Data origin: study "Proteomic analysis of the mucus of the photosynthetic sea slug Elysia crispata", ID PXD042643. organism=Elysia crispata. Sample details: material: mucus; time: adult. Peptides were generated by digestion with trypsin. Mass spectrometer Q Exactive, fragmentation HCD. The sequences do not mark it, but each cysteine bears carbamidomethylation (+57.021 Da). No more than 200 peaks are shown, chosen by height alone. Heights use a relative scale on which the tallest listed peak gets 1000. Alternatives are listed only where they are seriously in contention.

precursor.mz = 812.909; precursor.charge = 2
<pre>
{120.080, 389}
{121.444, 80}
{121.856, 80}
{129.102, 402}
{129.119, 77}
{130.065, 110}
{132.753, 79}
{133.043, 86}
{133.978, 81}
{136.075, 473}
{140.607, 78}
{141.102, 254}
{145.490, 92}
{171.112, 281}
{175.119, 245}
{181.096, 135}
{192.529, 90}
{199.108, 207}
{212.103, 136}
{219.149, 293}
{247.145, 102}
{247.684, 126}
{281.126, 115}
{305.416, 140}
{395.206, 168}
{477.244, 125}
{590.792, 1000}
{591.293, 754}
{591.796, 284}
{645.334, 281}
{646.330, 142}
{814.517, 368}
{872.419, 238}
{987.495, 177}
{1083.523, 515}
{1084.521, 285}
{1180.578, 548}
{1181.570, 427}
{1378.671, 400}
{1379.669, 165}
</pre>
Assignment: FVPTPPNSQYVYGR (confidence 0.90)
Molecular formula: C76H109N19O21
Calculated monoisotopic mass: 1623.8045 Da
Share of listed intensity explained: 67%
Backbone bonds with an ion: 6 of 13
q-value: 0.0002
From protein: dihydropyrimidinase (RRG08_008537, A0AAE0YDI7)
Observed mass: 1623.803 Da
Stretches of unproven order: F1-V2, P3-T4, P6-N7, S8-V11, Y12-G13
Interpreted peaks: 175.119 [y1] | 395.206 [y3] | 872.419 [y7] | 1083.523 [y9] | 1180.578 [y10] | 590.792 [y10^2+] | 1378.671 [y12] | 247.145 [b2] | 477.244 [y4-17] | 219.149 [a2] | 171.112 [internal PT-28] | 181.096 [internal PT-18] | 199.108 [internal PT] | 212.103 [internal PN] | 120.080 [F immonium] | 136.075 [Y immonium] | 591.293 [y10^2+ M+1] | 591.796 [y10^2+ M+2] | 1084.521 [y9 M+1] | 1379.669 [y12 M+1]